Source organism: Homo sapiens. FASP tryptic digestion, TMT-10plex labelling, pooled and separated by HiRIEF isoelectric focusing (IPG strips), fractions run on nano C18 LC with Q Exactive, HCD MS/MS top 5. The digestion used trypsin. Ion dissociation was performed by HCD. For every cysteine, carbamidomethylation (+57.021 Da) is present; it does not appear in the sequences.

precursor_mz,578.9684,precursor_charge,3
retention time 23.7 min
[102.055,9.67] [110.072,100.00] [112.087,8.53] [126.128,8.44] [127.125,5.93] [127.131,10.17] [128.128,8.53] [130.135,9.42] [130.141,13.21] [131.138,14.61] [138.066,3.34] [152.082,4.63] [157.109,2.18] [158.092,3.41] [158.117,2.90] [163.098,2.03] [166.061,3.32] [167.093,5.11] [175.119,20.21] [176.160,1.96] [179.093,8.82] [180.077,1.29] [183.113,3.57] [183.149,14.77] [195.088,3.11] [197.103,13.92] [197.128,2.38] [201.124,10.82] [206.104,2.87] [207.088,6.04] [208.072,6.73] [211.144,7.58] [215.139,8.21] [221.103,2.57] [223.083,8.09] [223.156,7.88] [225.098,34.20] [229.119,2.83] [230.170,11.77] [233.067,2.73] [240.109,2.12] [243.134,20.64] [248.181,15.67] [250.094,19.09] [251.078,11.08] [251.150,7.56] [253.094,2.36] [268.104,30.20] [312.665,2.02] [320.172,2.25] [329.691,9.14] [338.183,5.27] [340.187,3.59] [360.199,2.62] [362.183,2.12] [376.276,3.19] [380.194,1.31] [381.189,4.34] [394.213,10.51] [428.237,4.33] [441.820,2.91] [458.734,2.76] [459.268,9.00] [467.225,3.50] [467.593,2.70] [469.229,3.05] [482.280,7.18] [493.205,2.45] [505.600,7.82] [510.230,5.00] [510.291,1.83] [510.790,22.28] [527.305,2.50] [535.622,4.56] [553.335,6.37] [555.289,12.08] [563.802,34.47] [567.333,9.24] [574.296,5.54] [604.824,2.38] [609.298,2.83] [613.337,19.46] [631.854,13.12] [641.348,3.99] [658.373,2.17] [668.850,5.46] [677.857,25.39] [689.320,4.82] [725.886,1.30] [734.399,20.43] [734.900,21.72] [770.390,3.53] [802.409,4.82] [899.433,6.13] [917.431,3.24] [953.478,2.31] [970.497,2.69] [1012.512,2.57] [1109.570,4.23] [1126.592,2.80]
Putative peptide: (carb)-SHLEVPLEENVNRR
Estimated probability: 99%
Other possibilities: none
Monoisotopic mass: 1733.8809 Da
Precursor error: +1.4 ppm
Protein match: Coiled-coil domain-containing protein 124 (CCDC124, Q96CT7)
Position in protein: 122-135
Species: Homo sapiens
Fragment annotation:
- imm(H), 110.072
- y9^2, 563.802
- b2, 268.104
- y11^2, 677.857
- y12^2 13C, 734.900
- int. LE, 243.134
- y12^2, 734.399
- y1, 175.119
- y10^2, 613.337
- b2-18, 250.094
- int. PL-28, 183.149
- y9-17^2, 555.289
- int. EV-28, 201.124
- y6^2, 394.213
- imm(E), 102.055
- y5^2, 329.691
- imm(R-17), 112.087
- int. LE-28, 215.139
- int. HL-28, 223.156
- int. PL, 211.144
- int. HL, 251.150
- y7-17, 899.433
- y11-18^2, 668.850
- b4, 510.230
- y13^3, 535.622
- b3, 381.189
- y3-17, 428.237
- y9-17, 1109.570
- y5-17, 641.348
- int. PLE, 340.187
- y6-17, 770.390
- y1-17, 158.092
- int. PLEE, 469.229
- int. EV, 229.119
- b5, 609.298
- y9, 1126.592
- y7^2, 458.734
- y8-17, 1012.512
- y4-17, 527.305
- int. VP, 197.128
- y10-17^2, 604.824
- y1-18, 157.109
- y5, 658.373
- a2, 240.109
- int. HLE-18, 362.183
- int. HLE, 380.194
- y12-17^2, 725.886